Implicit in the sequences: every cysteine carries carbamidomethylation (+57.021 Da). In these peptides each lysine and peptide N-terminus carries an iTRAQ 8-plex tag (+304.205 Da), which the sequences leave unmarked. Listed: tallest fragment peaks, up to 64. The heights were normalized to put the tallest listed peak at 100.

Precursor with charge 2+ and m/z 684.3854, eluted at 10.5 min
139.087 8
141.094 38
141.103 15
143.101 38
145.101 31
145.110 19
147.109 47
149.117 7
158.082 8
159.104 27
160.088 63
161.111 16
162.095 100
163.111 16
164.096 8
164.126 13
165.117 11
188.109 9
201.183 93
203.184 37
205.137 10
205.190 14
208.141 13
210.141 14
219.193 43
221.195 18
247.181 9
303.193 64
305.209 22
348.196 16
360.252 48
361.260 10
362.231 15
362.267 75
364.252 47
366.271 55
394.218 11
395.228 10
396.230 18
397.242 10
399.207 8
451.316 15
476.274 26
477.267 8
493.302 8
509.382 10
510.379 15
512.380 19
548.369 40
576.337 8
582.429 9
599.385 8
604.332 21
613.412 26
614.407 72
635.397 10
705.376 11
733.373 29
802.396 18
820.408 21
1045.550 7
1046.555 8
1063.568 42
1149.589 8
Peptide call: GNQESPK
Est. probability: 90%
Chemical formula: C44[13C]14H98N16[15N]2O19 | Monoisotopic mass: 1366.7666 Da | Precursor mass error: -7.6 ppm | Matched intensity: 15% | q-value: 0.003 | From protein: Fibronectin (FN1, P02751) | Species: Homo sapiens | Precursor neutral mass: 1366.756 Da
What each peak is:
m/z 305.209: cleaved tag
m/z 362.231: b(1)
m/z 451.316: y(1)
m/z 476.274: b(2)
m/z 548.369: y(2)
m/z 576.337: a(3)
m/z 604.332: b(3)
m/z 635.397: y(3)
m/z 705.376: a(4)
m/z 733.373: b(4)
m/z 802.396: b(5)-H2O
m/z 820.408: b(5)

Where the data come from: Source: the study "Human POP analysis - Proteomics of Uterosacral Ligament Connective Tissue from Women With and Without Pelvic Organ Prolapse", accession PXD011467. The specimen is from Homo sapiens. The sample: material: uterosacral ligament connective tissue. Proteins were subjected to digestion with trypsin. Recorded on Q Exactive.